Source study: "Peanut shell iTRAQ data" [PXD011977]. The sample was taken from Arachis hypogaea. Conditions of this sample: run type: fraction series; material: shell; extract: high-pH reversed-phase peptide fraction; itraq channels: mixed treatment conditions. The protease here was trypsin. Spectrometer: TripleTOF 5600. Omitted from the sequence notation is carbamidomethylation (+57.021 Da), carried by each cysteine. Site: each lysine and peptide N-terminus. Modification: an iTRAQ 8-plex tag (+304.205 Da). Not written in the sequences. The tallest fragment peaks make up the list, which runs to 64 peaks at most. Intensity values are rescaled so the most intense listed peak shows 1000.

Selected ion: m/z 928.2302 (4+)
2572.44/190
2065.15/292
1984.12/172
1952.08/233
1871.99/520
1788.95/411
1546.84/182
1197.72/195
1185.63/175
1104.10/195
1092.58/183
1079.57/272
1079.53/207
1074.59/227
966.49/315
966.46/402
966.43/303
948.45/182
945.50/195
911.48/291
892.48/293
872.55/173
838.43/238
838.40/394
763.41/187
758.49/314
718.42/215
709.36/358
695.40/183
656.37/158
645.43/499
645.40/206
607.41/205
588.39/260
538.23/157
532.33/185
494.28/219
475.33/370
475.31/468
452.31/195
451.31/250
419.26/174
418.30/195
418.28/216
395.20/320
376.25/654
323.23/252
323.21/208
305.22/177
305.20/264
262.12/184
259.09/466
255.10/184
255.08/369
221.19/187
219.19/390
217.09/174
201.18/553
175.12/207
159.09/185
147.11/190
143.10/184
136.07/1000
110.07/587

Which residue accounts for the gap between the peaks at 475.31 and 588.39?
The gap amounts to 113.08; the matching residue is leucine or isoleucine (L/I) at residue mass 113.08.

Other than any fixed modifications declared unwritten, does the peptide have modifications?
Negative.

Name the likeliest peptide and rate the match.
AVLGIGGPLDHPDQNTLFGYFNIQESQVGYR [very strong, 99%]

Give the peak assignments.
110.07 -> immonium H, 136.07 -> immonium Y, 175.12 -> y1+, 262.12 -> int. FN, 376.25 -> b1+, 395.20 -> y3+, 475.31 -> b2+, 494.28 -> y4+, 588.39 -> b3+, 645.43 -> b4+, 709.36 -> y6+, 838.40 -> y7+, 872.55 -> b7+, 945.50 -> b16++, 948.45 -> y8-H2O+, 966.46 -> y8+, 1079.53 -> y9+, 1104.10 -> b19++, 1185.63 -> b20++, 1197.72 -> b10+, 1546.84 -> b13+, 1788.95 -> b15+, 1871.99 -> b16-H2O+

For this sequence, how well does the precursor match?
Theory gives m/z 928.2284; the error is then +2.0 ppm.

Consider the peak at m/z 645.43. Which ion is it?
The ion b4+ gives the peak at m/z 645.43; it corresponds to the first 4 residues (AVLG), charge 1+.